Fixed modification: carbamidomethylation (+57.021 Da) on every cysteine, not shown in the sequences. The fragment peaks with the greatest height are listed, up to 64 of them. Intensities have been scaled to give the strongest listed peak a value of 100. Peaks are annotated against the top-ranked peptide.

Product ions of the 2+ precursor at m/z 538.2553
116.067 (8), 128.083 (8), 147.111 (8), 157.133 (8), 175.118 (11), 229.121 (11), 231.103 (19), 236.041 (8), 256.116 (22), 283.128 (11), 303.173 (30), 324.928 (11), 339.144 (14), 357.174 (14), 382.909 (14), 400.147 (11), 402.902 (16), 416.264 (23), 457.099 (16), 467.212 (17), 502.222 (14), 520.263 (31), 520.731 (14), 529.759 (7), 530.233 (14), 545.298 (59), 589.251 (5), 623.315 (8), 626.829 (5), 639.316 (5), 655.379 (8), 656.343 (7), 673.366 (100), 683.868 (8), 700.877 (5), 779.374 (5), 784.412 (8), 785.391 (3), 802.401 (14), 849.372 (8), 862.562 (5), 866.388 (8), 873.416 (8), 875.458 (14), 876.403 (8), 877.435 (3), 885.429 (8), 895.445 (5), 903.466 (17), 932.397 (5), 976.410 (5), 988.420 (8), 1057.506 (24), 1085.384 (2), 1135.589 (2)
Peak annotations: 175.118 (y1); 303.173 (y2); 416.264 (y3); 545.298 (y4); 673.366 (y5); 802.401 (y6); 903.466 (y7); 656.343 (y5-NH3); 785.391 (y6-NH3); 885.429 (y7-H2O)
Top hit: GDTEQEIQR (near certain)
Modifications: none
Theoretical neutral mass: 1074.4942 Da
Precursor error: +1.7 ppm
Matched intensity: 37%
Backbone bonds with an ion: 7 of 8
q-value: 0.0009
Taxon: Homo sapiens
Stretches of unproven order: G1-D2

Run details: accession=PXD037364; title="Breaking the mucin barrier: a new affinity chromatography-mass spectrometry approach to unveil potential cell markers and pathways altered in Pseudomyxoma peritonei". The study's record names Homo sapiens and Trypanosoma cruzi cruzi. Cleavage enzyme: trypsin. The experiment used TripleTOF 6600 as its mass spectrometer.